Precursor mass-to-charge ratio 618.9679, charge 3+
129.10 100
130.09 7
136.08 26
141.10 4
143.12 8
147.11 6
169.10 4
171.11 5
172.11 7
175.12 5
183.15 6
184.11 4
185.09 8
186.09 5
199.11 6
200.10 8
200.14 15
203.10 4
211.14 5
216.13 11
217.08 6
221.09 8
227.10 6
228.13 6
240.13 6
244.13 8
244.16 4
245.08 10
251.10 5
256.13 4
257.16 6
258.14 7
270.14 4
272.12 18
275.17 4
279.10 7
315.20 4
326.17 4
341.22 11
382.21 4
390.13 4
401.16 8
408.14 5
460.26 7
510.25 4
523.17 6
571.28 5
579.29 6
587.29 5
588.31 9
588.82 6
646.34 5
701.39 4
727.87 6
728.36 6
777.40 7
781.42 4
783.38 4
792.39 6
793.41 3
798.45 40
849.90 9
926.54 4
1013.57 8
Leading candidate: (cam)-VDEYDYSKPIQGQQK
Est. probability: 0.85
Formula: C81H123N21O29
Calculated mass: 1853.8796 Da
Mass error: +1.2 ppm
Cleavages seen: 13 of 14
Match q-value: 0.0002
Stretches of unproven order: G12-Q13
Identified fragments:
* 129.10 = a1+
* 130.09 = y1-NH3+
* 136.08 = imm Y
* 147.11 = y1+
* 183.15 = int PI-CO
* 186.09 = int QG
* 211.14 = int PI
* 216.13 = int SK
* 217.08 = int DE-CO
* 244.13 = a2+
* 245.08 = int DE
* 251.10 = int YS
* 257.16 = y2-H2O+
* 258.14 = y2-NH3+
* 272.12 = b2+
* 275.17 = y2+
* 279.10 = int YD
* 390.13 = int DEY-H2O
* 401.16 = b3+
* 408.14 = int DEY
* 460.26 = y4+
* 523.17 = int DEYD
* 571.28 = y5-NH3+
* 588.31 = y5+
* 588.82 = y10++
* 646.34 = y11++
* 701.39 = y6+
* 727.87 = y12++
* 728.36 = y12++ isotope
* 781.42 = y7-NH3+
* 783.38 = y13-H2O++
* 792.39 = y13++
* 798.45 = y7+
* 849.90 = y14++
* 926.54 = y8+
* 1013.57 = y9+

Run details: Sample conditions: material: liver. The peptides result from digestion with trypsin. For these spectra the fragmentation method was HCD.